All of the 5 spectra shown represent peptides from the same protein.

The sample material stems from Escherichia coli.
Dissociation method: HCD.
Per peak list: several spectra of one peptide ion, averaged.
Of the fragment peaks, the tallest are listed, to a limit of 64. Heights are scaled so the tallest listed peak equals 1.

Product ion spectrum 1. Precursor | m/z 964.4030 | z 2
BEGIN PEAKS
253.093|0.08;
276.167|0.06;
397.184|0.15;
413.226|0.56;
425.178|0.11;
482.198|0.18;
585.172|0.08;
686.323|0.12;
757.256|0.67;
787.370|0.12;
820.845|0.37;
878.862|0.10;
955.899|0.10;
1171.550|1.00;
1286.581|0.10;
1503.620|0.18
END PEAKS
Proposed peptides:
1) TADHGC[Carbamidomethyl]DPTWTGTDHTR: 99%
Assigned peaks: 276.167 y2; 413.226 y3; 686.323 y6; 787.370 y7; 1171.550 y10; 1286.581 y11; 1503.620 y13; 820.845 y14^2+; 425.178 b4; 482.198 b5; 757.256 b7; 397.184 a4; 955.899 parent-NH3^2+; 253.093 internal-DH

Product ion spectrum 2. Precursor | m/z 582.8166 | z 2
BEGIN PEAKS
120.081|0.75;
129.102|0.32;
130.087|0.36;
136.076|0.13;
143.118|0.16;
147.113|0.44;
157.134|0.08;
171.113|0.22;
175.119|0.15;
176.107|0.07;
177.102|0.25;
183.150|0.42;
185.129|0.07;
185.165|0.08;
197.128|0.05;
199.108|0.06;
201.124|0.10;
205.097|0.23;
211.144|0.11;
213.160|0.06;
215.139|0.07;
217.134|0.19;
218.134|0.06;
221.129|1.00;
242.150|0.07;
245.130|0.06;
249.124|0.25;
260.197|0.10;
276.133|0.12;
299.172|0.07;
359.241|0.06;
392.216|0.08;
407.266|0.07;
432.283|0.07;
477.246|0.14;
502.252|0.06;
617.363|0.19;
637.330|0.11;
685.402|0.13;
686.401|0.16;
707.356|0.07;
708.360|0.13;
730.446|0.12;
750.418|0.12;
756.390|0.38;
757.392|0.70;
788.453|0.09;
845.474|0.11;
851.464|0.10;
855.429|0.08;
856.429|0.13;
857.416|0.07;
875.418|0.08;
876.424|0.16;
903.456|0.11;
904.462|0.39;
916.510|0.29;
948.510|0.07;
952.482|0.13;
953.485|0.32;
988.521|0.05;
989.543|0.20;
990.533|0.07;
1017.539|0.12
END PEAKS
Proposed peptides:
1) TFADIGQTLAK: 99%
Assigned peaks: 147.113 y1; 432.283 y4; 617.363 y6; 730.446 y7; 845.474 y8; 916.510 y9; 249.124 b2; 129.102 y1-H2O; 130.087 y1-NH3; 201.124 y2-NH3; 221.129 a2; 299.172 internal-IGQ; 120.081 immonium F

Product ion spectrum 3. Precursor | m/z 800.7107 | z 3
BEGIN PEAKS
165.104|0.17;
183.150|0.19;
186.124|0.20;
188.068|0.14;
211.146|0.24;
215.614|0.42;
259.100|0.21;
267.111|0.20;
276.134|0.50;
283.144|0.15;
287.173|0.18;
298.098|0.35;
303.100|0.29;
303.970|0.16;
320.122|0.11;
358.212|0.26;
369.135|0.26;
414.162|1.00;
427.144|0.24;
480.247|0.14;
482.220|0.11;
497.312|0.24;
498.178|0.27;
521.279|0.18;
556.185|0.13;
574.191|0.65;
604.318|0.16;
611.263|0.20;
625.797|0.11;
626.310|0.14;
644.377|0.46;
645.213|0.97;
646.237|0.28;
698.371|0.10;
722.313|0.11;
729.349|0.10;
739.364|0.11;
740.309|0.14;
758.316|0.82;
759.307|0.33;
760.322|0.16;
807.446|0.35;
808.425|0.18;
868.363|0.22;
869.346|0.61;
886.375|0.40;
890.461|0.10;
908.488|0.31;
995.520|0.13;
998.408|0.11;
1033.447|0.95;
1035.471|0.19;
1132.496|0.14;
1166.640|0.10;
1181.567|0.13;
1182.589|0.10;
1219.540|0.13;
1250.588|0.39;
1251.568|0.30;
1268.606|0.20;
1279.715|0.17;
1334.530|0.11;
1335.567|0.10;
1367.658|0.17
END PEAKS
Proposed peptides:
1) TGKPIFYTSADSVFQIAC[Carbamidomethyl]HEE: 99%
Assigned peaks: 414.162 y3; 574.191 y4; 645.213 y5; 758.316 y6; 886.375 y7; 1033.447 y8; 1132.496 y9; 1219.540 y10; 1334.530 y11; 287.173 b3; 497.312 b5; 644.377 b6; 807.446 b7; 908.488 b8; 995.520 b9; 1181.567 b11; 1268.606 b12; 1367.658 b13; 259.100 y2-H2O; 556.185 y4-H2O; 740.309 y6-H2O; 868.363 y7-H2O; 869.346 y7-NH3; 890.461 b8-H2O; 1250.588 b12-H2O; 1251.568 b12-NH3; 625.797 b12-H2O^2+; 626.310 b12-NH3^2+; 183.150 internal-PI-CO; 186.124 internal-GK; 211.146 internal-PI; 267.111 internal-HE; 276.134 internal-FQ; 298.098 internal-C[Carbamidomethyl]H; 358.212 internal-PIF; 369.135 internal-AC[Carbamidomethyl]H; 427.144 internal-C[Carbamidomethyl]HE; 482.220 internal-IAC[Carbamidomethyl]H; 498.178 internal-AC[Carbamidomethyl]HE; 521.279 internal-PIFY; 759.307 y6 iso1; 760.322 y6 iso2; 1182.589 b11 iso1

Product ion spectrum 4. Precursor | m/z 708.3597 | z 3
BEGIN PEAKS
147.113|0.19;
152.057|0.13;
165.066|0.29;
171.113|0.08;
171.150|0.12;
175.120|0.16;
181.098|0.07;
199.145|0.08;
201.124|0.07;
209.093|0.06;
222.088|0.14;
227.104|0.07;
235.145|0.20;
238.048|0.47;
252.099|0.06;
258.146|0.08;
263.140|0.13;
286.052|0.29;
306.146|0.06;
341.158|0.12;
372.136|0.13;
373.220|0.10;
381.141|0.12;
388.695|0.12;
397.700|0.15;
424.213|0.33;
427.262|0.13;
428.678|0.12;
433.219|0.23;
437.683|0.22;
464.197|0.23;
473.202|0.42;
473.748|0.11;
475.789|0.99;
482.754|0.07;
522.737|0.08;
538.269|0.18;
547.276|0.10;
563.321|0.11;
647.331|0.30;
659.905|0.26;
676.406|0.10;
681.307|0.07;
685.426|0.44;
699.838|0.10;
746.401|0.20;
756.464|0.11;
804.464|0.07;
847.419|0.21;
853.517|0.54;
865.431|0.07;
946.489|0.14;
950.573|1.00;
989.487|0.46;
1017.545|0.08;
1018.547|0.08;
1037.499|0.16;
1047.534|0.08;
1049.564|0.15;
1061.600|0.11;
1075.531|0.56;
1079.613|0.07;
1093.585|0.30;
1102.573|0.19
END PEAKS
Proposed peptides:
1) TGNRH[Phospho]DLAVEPPAPTVLQK: 99%
Assigned peaks: 147.113 y1; 685.426 y6; 756.464 y7; 853.517 y8; 427.262 y8^2+; 950.573 y9; 475.789 y9^2+; 1079.613 y10; 381.141 b6^2+; 437.683 b7^2+; 473.202 b8^2+; 522.737 b9^2+; 258.146 y2-NH3; 1061.600 y10-H2O; 372.136 b6-H2O^2+; 428.678 b7-H2O^2+; 464.197 b8-H2O^2+; 563.321 internal-PPAPTV

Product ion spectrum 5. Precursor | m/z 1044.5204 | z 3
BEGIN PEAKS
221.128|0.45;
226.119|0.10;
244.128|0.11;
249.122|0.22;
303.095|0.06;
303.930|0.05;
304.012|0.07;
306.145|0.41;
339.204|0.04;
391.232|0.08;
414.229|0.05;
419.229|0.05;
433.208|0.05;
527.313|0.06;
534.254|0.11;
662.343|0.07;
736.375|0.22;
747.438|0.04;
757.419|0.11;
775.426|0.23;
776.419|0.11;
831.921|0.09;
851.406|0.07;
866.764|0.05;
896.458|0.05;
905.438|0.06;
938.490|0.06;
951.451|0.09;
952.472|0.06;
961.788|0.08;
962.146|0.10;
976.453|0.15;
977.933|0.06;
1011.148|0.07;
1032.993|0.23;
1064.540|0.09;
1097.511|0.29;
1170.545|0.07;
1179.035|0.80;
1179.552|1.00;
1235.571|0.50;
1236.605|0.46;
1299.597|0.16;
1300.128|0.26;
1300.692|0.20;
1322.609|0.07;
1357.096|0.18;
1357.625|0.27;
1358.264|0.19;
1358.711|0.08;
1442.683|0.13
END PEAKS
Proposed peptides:
1) TFGLDKLYELC[Carbamidomethyl]EIAREELTNGGYNIGR: 99%
Assigned peaks: 736.375 y7; 951.451 y9; 1064.540 y10; 1322.609 y12; 831.921 y15^2+; 896.458 y16^2+; 976.453 y17^2+; 1032.993 y18^2+; 1097.511 y19^2+; 1179.035 y20^2+; 1235.571 y21^2+; 1299.597 y22^2+; 1357.096 y23^2+; 249.122 b2; 306.145 b3; 419.229 b4; 534.254 b5; 662.343 b6; 775.426 b7; 938.490 b8; 905.438 b15^2+; 1170.545 y20-NH3^2+; 757.419 b7-H2O; 221.128 a2; 391.232 a4; 747.438 a7; 244.128 internal-DK; 414.229 internal-GLDK; 433.208 internal-FGLD; 776.419 b7 iso1; 1179.552 y20^2+ iso1

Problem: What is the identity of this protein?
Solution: Phosphopentomutase (deoB, P0A6K6).

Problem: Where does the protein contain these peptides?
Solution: TGKPIFYTSADSVFQIACHEE (163-183), TFGLDKLYELCEIAREELTNGGYNIGR (184-210), TGNRHDLAVEPPAPTVLQK (227-245), TADHGCDPTWTGTDHTR (345-361), TFADIGQTLAK (383-393).

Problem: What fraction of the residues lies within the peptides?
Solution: 23%, that is 95 of 407 residues.